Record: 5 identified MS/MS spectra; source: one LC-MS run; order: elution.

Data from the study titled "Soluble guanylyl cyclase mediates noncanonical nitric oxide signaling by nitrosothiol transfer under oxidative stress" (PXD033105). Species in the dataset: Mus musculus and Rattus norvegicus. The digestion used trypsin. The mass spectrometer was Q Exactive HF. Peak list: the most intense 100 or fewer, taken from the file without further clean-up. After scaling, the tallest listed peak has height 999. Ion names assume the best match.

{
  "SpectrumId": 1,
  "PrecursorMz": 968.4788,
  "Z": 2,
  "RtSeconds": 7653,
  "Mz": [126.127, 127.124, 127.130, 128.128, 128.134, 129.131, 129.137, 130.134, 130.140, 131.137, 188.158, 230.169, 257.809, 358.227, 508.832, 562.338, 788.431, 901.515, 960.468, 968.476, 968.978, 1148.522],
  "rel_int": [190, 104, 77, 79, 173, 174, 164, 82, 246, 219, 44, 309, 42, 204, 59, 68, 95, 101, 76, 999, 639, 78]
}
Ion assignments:
562.34  y3 +GEK(+229.16)
788.43  y5 +PE
901.52  y6 +L
358.23  b1 +(+229.16)-Q
1148.52  b8
968.48  parent²⁺
230.17  intact tag
126.13  tag reporter
127.12  tag reporter
127.13  tag reporter
128.13  tag reporter
128.13  tag reporter
129.13  tag reporter
129.14  tag reporter
130.13  tag reporter
130.14  tag reporter
131.14  tag reporter
968.98  parent²⁺ isotope
Putative peptide: (+229.16)-QC(+45.99)VENADLPEGEK(+229.16)
ID confidence: highly likely, 90%
PTMs: a TMT 6/10/11-plex tag on the N-terminus, methylthio (MMTS) blocking on C2 and a TMT 6/10/11-plex tag on K13 | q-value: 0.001

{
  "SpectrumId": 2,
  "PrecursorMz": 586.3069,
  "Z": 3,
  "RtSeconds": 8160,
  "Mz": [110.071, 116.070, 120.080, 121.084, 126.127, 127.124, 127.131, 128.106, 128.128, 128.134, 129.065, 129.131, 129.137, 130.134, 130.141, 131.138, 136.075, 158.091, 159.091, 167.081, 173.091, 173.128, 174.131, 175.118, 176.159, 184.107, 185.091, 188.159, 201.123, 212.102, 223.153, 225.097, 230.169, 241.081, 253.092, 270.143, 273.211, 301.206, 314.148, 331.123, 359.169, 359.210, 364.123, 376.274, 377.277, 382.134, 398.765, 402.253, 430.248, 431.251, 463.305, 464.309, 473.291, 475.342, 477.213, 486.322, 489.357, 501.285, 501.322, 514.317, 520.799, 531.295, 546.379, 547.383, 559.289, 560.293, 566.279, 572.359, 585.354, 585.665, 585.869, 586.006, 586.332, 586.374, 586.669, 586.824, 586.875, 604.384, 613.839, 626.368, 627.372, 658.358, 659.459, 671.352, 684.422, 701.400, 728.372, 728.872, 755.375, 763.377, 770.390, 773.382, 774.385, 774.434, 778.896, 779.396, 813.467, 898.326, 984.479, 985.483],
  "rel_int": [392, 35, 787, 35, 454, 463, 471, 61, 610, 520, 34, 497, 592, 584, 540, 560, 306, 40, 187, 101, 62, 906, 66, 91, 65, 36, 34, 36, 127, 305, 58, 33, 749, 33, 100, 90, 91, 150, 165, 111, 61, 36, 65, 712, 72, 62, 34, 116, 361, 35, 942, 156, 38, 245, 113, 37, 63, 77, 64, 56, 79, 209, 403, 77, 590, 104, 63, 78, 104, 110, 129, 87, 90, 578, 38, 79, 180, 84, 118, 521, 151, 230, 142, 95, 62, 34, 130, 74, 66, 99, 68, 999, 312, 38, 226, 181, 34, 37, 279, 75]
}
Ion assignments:
376.27  y1 +K(+229.16)
463.31  y2 +S
626.37  y3 +Y
301.21  b1 +(+229.16)-A
430.25  b2 +E
559.29  b3 +E
658.36  b4 +V
773.38  b5 +D
984.48  b7 +PN
223.15  y2-H2O²⁺
755.38  b5-H2O
273.21  a1
402.25  a2
531.30  a3
184.11  PN-CO internal
212.10  PN internal
359.17  PNF internal
120.08  imm F
136.08  imm Y
230.17  intact tag
126.13  tag reporter
127.12  tag reporter
127.13  tag reporter
128.13  tag reporter
128.13  tag reporter
129.13  tag reporter
129.14  tag reporter
130.13  tag reporter
130.14  tag reporter
131.14  tag reporter
121.08  imm F isotope
377.28  y1 isotope
431.25  b2 isotope
464.31  y2 isotope
560.29  b3 isotope
627.37  y3 isotope
774.39  b5 isotope
985.48  b7 isotope
Putative peptide: (+229.16)-AEEVDPNFYSK(+229.16)
ID confidence: almost certain, 99%
PTMs: a TMT 6/10/11-plex tag on the N-terminus and a TMT 6/10/11-plex tag on K11 | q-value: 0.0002

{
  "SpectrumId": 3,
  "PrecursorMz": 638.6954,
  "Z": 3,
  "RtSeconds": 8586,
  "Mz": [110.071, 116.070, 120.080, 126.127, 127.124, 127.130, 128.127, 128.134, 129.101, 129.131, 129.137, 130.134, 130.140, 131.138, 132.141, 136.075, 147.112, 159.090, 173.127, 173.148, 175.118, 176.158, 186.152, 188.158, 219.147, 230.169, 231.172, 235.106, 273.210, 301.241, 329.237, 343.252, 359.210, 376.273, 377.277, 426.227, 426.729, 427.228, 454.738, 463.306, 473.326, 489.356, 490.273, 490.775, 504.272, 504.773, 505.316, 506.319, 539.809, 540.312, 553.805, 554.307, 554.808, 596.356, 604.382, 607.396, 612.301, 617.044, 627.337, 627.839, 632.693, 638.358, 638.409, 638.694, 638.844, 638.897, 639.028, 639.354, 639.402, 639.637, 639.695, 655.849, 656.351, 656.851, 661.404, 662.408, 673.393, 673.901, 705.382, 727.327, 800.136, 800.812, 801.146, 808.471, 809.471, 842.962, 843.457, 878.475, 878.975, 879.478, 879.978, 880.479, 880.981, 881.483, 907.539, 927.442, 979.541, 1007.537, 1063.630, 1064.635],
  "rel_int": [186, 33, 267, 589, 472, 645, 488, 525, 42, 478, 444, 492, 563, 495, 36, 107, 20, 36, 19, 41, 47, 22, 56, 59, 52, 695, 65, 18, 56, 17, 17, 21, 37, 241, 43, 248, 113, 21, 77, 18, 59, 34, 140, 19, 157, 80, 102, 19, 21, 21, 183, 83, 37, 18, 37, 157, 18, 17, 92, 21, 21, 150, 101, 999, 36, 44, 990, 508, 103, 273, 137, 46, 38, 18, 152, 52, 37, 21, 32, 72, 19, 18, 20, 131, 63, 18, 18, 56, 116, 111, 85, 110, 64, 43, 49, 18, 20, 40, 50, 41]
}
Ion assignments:
376.27  y1 +K(+229.16)
505.32  y2 +E
604.38  y3 +V
661.40  y4 +G
808.47  y5 +F
907.54  y6 +V
1063.63  y8 +GV
426.23  b3²⁺ +(+229.16)-C(+45.99)K(+229.16)D
454.74  b4²⁺ +G
1007.54  b5 +V
504.27  b5²⁺
553.81  b6²⁺ +V
627.34  b7²⁺ +F
655.85  b8²⁺ +G
705.38  b9²⁺ +V
979.54  a5
632.69  parent-H2O³⁺
638.69  parent³⁺
120.08  imm F
230.17  intact tag
126.13  tag reporter
127.12  tag reporter
127.13  tag reporter
128.13  tag reporter
128.13  tag reporter
129.13  tag reporter
129.14  tag reporter
130.13  tag reporter
130.14  tag reporter
131.14  tag reporter
132.14  tag reporter isotope
231.17  intact tag isotope
377.28  y1 isotope
426.73  b3²⁺ isotope
427.23  b3²⁺ 2nd isotope
504.77  b5²⁺ isotope
506.32  y2 isotope
554.31  b6²⁺ isotope
554.81  b6²⁺ 2nd isotope
627.84  b7²⁺ isotope
639.03  parent³⁺ isotope
656.35  b8²⁺ isotope
656.85  b8²⁺ 2nd isotope
662.41  y4 isotope
809.47  y5 isotope
1064.64  y8 isotope
Putative peptide: (+229.16)-C(+45.99)K(+229.16)DGVVFGVEK(+229.16)
ID confidence: almost certain, 99%
PTMs: a TMT 6/10/11-plex tag on the N-terminus, methylthio (MMTS) blocking on C1, a TMT 6/10/11-plex tag on K2 and a TMT 6/10/11-plex tag on K11 | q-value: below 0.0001

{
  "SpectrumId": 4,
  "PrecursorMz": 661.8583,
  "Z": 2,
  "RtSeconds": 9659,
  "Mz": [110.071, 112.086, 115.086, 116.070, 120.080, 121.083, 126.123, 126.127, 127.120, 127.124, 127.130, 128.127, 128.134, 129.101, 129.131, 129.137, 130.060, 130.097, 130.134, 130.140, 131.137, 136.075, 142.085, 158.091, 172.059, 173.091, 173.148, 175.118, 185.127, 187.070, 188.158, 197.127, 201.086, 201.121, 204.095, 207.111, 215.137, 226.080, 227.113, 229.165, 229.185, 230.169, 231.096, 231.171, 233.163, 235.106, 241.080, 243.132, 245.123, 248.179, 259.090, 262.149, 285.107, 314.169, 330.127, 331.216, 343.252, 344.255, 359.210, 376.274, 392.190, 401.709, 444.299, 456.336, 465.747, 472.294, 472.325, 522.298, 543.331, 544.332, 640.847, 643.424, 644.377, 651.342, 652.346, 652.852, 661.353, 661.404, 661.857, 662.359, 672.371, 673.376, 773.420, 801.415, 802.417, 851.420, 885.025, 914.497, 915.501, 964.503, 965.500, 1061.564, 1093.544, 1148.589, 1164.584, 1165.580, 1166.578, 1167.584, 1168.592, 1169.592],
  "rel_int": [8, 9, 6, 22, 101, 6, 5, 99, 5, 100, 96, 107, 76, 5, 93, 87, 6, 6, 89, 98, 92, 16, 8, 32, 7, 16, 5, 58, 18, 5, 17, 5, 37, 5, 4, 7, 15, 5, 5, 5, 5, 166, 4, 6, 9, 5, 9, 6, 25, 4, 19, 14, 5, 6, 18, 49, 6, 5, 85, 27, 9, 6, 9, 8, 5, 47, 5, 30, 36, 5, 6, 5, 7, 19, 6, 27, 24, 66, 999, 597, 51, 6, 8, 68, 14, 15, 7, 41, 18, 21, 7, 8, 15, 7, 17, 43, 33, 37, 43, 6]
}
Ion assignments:
175.12  y1 +R
262.15  y2 +S
522.30  y4 +LF
651.34  y5 +E
851.42  y7 +AE
964.50  y8 +I
359.21  b1 +(+229.16)-E
472.29  b2 +I
543.33  b3 +A
672.37  b4 +E
801.42  b5 +E
914.50  b6 +L
1061.56  b7 +F
1148.59  b8 +S
158.09  y1-NH3
245.12  y2-NH3
392.19  y3-NH3
331.22  a1
444.30  a2
644.38  a4
773.42  a5
652.85  parent-H2O²⁺
661.86  parent²⁺
173.09  AE-CO internal
185.13  IA internal
201.09  AE internal
207.11  FS-CO internal
215.14  EL-CO internal
231.10  EE-CO internal
235.11  FS internal
241.08  EE-H2O internal
243.13  EL internal
259.09  EE internal
314.17  IAE internal
330.13  AEE internal
112.09  imm R-NH3
120.08  imm F
230.17  intact tag
126.12  tag reporter
126.13  tag reporter
127.12  tag reporter
127.12  tag reporter
127.13  tag reporter
128.13  tag reporter
128.13  tag reporter
129.13  tag reporter
129.14  tag reporter
130.13  tag reporter
130.14  tag reporter
131.14  tag reporter
121.08  imm F isotope
231.17  intact tag isotope
544.33  b3 isotope
652.35  y5 isotope
662.36  parent²⁺ isotope
673.38  b4 isotope
802.42  b5 isotope
915.50  b6 isotope
965.50  y8 isotope
Putative peptide: (+229.16)-EIAEELFSR
ID confidence: almost certain, 99%
PTMs: a TMT 6/10/11-plex tag on the N-terminus | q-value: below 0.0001

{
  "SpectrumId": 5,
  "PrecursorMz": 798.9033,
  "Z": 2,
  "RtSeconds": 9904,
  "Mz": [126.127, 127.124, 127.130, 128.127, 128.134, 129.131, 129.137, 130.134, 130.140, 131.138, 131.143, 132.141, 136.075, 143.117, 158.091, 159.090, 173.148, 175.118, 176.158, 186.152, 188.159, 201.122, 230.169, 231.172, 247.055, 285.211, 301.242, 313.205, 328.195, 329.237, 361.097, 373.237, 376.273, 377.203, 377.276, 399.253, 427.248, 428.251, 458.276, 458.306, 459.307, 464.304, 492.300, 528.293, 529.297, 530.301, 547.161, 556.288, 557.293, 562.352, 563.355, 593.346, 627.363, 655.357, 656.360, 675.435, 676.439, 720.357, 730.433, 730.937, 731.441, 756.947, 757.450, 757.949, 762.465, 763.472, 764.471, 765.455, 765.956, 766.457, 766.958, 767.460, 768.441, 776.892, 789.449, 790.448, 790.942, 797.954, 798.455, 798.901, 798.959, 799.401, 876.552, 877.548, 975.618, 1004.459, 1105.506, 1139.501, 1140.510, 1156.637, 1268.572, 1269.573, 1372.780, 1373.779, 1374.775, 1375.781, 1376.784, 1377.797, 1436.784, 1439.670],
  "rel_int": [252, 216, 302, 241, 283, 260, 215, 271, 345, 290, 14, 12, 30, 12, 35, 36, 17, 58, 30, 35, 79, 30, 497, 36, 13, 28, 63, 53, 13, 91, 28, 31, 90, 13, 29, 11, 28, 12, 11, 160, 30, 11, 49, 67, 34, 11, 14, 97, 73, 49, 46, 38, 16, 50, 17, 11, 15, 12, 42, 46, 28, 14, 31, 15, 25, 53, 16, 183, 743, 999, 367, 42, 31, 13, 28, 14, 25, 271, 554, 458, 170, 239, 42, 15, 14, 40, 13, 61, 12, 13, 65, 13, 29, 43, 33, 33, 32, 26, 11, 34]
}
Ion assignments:
175.12  y1 +R
458.31  y4 +IGL
1004.46  y9
1105.51  y10 +T
1268.57  y11 +Y
329.24  b1 +(+229.16)-V
492.30  b2 +Y
593.35  b3 +T
1139.50  b8
158.09  y1-NH3
328.20  y3-NH3
301.24  a1
464.30  a2
798.90  parent²⁺
136.08  imm Y
230.17  intact tag
126.13  tag reporter
127.12  tag reporter
127.13  tag reporter
128.13  tag reporter
128.13  tag reporter
129.13  tag reporter
129.14  tag reporter
130.13  tag reporter
130.14  tag reporter
131.14  tag reporter
131.14  tag reporter
132.14  tag reporter isotope
231.17  intact tag isotope
459.31  y4 isotope
799.40  parent²⁺ isotope
1140.51  b8 isotope
1269.57  y11 isotope
Putative peptide: (+229.16)-VYTPC(+45.99)NADIGLR
ID confidence: highly likely, 90%
PTMs: a TMT 6/10/11-plex tag on the N-terminus and methylthio (MMTS) blocking on C5 | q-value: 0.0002